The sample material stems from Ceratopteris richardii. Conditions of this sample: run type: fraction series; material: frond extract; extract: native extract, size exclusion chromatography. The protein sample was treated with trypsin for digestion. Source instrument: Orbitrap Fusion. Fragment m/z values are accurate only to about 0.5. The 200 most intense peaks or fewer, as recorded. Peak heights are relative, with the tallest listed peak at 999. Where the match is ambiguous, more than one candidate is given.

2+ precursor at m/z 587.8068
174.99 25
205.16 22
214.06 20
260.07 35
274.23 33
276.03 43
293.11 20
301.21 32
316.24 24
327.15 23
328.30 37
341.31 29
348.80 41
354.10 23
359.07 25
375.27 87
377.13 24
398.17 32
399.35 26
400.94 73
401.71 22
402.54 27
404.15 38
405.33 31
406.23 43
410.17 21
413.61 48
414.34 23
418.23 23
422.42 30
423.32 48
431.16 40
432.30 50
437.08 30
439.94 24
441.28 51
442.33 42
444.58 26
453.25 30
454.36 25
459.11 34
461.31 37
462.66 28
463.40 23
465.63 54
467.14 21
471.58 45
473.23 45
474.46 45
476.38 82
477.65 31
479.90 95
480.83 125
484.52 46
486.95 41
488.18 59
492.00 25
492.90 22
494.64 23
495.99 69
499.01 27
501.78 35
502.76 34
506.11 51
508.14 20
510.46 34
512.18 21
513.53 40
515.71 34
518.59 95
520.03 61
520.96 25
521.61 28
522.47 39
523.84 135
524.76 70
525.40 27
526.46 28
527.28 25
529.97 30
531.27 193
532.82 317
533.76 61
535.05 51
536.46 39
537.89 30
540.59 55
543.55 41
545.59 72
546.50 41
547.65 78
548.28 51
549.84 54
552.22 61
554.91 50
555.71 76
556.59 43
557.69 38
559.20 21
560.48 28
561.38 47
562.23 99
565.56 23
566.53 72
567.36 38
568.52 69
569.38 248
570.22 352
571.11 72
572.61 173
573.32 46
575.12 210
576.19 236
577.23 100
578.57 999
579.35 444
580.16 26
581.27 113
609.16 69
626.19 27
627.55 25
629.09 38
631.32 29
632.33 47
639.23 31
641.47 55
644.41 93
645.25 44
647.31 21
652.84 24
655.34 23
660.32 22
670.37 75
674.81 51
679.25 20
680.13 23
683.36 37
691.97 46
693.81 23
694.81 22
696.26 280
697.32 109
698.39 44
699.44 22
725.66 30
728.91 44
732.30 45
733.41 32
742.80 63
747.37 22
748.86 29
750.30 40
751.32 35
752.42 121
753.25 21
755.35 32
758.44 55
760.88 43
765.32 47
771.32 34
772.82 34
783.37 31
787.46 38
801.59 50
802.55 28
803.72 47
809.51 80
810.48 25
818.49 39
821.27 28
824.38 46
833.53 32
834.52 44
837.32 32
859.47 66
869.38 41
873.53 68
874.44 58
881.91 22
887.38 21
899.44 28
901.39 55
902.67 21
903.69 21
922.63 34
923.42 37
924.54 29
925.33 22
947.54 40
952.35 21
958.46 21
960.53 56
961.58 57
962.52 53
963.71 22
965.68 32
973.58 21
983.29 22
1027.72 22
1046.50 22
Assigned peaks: 274.23: y2 +VR | 480.83: y8 2+ | 316.24: b3 +VDT | 531.27: y4 or b5 | 644.41: y5 or b6 | 578.57: p-H2O 2+
Best match: VDTTNLQEVR
Certainty: almost certain, 99%
Not ruled out: n/a
Modifications: none; Chemical formula: C48H83N15O19; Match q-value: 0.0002; Residues the ladder does not order: V1-D2, T4-E8, V9-R10